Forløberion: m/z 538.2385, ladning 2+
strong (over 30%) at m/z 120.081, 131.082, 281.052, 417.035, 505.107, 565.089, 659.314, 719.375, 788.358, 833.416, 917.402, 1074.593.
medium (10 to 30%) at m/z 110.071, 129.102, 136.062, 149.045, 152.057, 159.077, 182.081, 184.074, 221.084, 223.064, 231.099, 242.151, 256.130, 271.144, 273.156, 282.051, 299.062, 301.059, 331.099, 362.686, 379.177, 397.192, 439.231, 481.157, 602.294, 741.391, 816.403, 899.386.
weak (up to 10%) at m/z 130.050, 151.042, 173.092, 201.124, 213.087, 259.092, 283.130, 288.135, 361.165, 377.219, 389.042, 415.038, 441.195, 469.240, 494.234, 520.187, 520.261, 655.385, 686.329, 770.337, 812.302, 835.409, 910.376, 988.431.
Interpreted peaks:
a2 131.082
b2 159.077
y1 182.081
y2 283.130
y3 439.231
y4 602.294
y5 659.314
y6 788.358
y7-H2O 899.386
y7 917.402
y8 988.431
Sequence: SAEEGYRTY - high
Calculated monoisotopic mass: 1074.4618 Da | Error: +0.6 ppm | Share of listed intensity explained: 30% | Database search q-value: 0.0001 | From protein: 1-aminocyclopropane-1-carboxylate synthase-like protein 1 (ACCS, Q96QU6) | Protein positions: 76-84 | Protein's organism: Homo sapiens | Measured neutral mass: 1074.462 Da | Stretches of unproven order: none

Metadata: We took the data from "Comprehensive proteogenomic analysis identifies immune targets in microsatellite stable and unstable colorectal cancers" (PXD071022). Sample from Homo sapiens. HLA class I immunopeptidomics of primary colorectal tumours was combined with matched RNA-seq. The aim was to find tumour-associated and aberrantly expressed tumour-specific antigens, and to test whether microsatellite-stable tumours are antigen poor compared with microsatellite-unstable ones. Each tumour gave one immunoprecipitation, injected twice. Sample conditions: material: primary tumor tissue (sigmoid colon); clinical group: colon adenocarcinoma; extract: HLA class I peptides (W6/32 immunoprecipitation). The samples were not digested with a protease. Mass spectrometer used: Orbitrap Ascend.